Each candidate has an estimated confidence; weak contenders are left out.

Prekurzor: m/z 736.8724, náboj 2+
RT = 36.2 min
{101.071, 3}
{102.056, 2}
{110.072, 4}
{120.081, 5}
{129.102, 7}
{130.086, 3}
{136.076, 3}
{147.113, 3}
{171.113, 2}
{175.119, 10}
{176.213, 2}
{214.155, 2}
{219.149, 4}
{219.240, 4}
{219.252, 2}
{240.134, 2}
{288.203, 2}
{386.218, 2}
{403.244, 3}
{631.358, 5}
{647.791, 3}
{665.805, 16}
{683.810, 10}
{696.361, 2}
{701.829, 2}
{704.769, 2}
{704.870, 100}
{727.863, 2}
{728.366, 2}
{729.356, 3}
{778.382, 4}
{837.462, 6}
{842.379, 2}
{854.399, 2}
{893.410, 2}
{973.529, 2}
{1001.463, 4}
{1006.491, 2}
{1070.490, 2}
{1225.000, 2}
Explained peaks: Imm-Q = 101.071, Imm-F = 120.081, Imm-Y = 136.076, y1 = 175.119, a2 = 219.149, b3-NH3 = 386.218, b3 = 403.244, b5 = 631.358, p-CH4SO^2 = 704.870, p-H2O^2 = 727.863, p-H2O^2 M+1 = 728.366, y7-CH4SO = 778.382, y7 = 842.379, y8-CH4SO = 893.410, y9-CH4SO = 1006.491, y9 = 1070.490
Best match: VFRIDAYM[+15.9949]AQSR
Probability correct: 0.90
Modifications: oxidation on M8
Chemical formula: C64H101N19O19S
Calculated mass: 1471.7242 Da
Mass error: +4.1 ppm
Bond coverage: 3 of 11
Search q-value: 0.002
Protein match: Band 3 anion transport protein (SLC4A1, P02730)
Position in protein: 293-304
Precursor neutral mass: 1471.730 Da
Order not shown by the fragments: V1-R3, I4-D5, A6-S11

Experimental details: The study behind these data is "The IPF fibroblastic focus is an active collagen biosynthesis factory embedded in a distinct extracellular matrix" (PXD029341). Origin (species): Homo sapiens. Recorded for this sample: material: lung tissue, laser capture microdissected; clinical group: non-fibrotic control. Protease used: trypsin. Instrument: Q Exactive HF; fragmentation: HCD.